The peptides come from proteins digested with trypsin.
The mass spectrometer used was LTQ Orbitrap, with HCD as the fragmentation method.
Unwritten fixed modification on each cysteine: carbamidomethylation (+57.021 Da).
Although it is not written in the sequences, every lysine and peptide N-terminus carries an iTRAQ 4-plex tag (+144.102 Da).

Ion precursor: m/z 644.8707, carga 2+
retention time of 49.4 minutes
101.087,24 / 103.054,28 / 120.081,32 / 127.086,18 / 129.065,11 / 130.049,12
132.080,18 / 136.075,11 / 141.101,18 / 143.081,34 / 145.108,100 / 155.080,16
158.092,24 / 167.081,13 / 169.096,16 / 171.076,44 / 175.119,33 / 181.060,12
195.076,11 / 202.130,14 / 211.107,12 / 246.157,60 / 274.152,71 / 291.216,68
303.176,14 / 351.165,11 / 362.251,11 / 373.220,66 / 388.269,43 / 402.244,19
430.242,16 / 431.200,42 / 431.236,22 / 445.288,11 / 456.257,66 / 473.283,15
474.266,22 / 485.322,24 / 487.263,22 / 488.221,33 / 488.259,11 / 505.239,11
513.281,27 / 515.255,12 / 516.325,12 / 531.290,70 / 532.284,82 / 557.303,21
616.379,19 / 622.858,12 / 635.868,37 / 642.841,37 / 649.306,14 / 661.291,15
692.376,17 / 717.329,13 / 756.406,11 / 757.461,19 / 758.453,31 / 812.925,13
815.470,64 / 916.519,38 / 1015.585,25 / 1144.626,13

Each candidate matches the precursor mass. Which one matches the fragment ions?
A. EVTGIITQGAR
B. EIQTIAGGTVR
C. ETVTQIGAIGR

A
How many b and y ions does each candidate match? 14 for A, 3 for B and 6 for C.

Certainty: 99%
Fragment matches: 129.065 is internal GA | 145.108 is tag ion | 158.092 is y1-NH3 | 175.119 is y1 | 246.157 is y2 | 274.152 is b1 | 303.176 is y3 | 373.220 is b2 | 431.236 is y4 | 456.257 is b3-H2O | 474.266 is b3 | 513.281 is b4-H2O | 515.255 is y5-NH3 | 531.290 is b4 | 532.284 is y5 | 635.868 is precursor-H2O++ | 757.461 is b6 | 758.453 is y7 | 815.470 is y8 | 916.519 is y9 | 1015.585 is y10